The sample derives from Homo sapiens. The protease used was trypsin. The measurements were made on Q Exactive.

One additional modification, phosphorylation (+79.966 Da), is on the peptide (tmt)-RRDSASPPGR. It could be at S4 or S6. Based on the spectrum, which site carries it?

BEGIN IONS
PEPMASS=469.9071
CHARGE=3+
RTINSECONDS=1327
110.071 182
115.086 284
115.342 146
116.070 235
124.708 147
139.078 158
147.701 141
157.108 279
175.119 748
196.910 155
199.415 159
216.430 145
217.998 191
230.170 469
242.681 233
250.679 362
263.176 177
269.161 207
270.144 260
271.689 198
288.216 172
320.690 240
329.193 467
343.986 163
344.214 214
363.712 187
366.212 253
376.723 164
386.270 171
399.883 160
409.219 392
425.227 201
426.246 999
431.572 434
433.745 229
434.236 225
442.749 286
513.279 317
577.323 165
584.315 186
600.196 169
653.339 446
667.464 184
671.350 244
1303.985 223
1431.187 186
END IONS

Site = S4; peptide = (tmt)-RRDS(ph)ASPPGR. S4 accounts for y5 at 513.279 and y6 at 584.315, which S6 cannot do.

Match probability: 99%
Matched peaks: y1-H2O = 157.108, y1 = 175.119, tag ion = 230.170, b2-NH3++ = 263.176, b2++ = 271.689, b3-NH3++ = 320.690, y3 = 329.193, b4-H3PO4++ = 363.712, b1 = 386.270, y4-NH3 = 409.219, y4 = 426.246, b6-H3PO4++ = 442.749, y5 = 513.279, y6 = 584.315, y7-H3PO4 = 653.339